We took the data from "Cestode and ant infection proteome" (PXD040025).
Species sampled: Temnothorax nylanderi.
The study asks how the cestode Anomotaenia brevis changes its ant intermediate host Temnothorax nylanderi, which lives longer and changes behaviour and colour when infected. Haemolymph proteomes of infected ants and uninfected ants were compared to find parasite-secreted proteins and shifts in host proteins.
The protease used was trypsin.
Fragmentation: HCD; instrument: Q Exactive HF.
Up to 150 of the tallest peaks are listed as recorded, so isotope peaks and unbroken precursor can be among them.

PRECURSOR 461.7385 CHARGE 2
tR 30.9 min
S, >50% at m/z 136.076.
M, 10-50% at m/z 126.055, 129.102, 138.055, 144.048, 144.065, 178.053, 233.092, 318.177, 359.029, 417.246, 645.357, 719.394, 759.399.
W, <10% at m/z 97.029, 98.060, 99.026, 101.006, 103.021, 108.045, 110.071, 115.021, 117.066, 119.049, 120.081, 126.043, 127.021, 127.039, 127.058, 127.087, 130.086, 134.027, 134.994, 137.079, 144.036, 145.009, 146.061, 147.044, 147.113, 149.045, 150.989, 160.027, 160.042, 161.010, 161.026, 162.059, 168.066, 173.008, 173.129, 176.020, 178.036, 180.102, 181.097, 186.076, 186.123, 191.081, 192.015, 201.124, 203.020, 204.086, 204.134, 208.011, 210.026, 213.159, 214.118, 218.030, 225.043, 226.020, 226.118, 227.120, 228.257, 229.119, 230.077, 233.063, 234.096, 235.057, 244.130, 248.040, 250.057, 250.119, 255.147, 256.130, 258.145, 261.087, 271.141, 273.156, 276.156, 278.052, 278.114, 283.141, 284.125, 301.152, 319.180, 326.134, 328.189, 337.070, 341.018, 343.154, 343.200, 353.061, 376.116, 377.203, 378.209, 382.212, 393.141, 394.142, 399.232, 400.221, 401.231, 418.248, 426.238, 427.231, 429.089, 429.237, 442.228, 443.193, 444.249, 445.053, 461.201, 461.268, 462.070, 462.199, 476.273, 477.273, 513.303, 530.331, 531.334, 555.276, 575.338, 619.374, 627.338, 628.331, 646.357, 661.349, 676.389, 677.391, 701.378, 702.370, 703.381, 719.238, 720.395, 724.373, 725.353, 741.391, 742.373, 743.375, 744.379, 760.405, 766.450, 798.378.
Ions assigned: y(1) = 147.113, y(2) = 204.134, y(3) = 318.177, y(4) = 417.246, y(5) = 530.331, y(6) = 645.357, y(7) = 759.399, b(2) = 278.114, b(3) = 393.141, y(1)-H2O = 129.102, y(1)-NH3 = 130.086, y(2)-H2O = 186.123, y(3)-NH3 = 301.152, y(4)-NH3 = 400.221, y(5)-NH3 = 513.303, y(6)-NH3 = 628.331, y(7)-H2O = 741.391, y(7)-NH3 = 742.373, b(2)-NH3 = 261.087, b(3)-NH3 = 376.116, a(2) = 250.119, internal DL-CO = 201.124, internal LV = 213.159, internal VN = 214.118, internal DL = 229.119, internal ND = 230.077, internal VNG = 271.141, internal DLV = 328.189, internal NDLV = 442.228, imm. Y = 136.076, imm. Y iso1 = 137.079, y(3) iso1 = 319.180, b(3) iso1 = 394.142, y(4) iso1 = 418.248, y(5) iso1 = 531.334, y(6) iso1 = 646.357, y(7)-NH3 iso1 = 743.375, y(7)-NH3 iso2 = 744.379, y(7) iso1 = 760.405
Call: YNDLVNGK
Est. probability: 0.90
Mods: none
Theoretical neutral mass: 921.4556 Da
Matched intensity: 45%
Precursor neutral mass: 921.462 Da